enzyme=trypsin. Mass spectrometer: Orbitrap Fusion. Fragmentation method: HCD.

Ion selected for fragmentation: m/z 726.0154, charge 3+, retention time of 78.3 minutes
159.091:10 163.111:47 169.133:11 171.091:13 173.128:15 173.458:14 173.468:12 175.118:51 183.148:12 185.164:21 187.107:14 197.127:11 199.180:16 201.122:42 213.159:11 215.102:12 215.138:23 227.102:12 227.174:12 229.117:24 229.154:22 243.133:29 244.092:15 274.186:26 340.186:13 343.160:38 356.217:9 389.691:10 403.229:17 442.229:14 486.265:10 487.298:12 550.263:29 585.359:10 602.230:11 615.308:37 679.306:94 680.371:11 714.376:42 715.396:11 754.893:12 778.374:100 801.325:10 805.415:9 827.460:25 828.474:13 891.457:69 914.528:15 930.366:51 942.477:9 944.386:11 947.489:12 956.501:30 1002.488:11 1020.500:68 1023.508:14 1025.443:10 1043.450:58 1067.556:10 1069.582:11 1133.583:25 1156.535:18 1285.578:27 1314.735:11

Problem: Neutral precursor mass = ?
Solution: (m/z − 1.00728) × 3 = 2175.024 Da.

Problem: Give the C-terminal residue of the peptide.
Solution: Arginine, symbol R.

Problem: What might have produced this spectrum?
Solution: VDQVDDEELLELVEM(+15.99)EVR
Conf.: confident

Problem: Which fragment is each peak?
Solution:
m/z 778.37: y6
m/z 679.31: y5
m/z 891.46: y7
m/z 1020.50: y8
m/z 1043.45: b9
m/z 930.37: b8
m/z 175.12: y1
m/z 714.38: y6-CH4SO
m/z 201.12: internal VE-CO
m/z 343.16: b3
m/z 615.31: y5-CH4SO
m/z 956.50: y8-CH4SO
m/z 550.26: y4
m/z 243.13: internal EL
m/z 1285.58: b11
m/z 274.19: y2
m/z 827.46: y7-CH4SO
m/z 1133.58: y9
m/z 229.12: internal VE
m/z 215.14: internal EL-CO
m/z 185.16: internal LV-CO
m/z 1156.54: b10
m/z 403.23: y3
m/z 199.18: internal LL-CO
m/z 244.09: internal DQ
m/z 187.11: a2
m/z 442.23: b4
m/z 215.10: b2
m/z 227.17: internal LL
m/z 213.16: internal LV
m/z 1069.58: y9-CH4SO
m/z 1002.49: y8-H2O
m/z 389.69: y6++
m/z 801.33: b7
m/z 486.27: y4-CH4SO
m/z 1025.44: b9-H2O
m/z 356.22: internal ELL

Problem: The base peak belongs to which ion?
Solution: You are looking at y6 at m/z 778.374, which corresponds to the last 6 residues (VEMEVR), charge 1+.

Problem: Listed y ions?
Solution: y1, y2, y3, y4, y5, y6, y7, y8 and y9.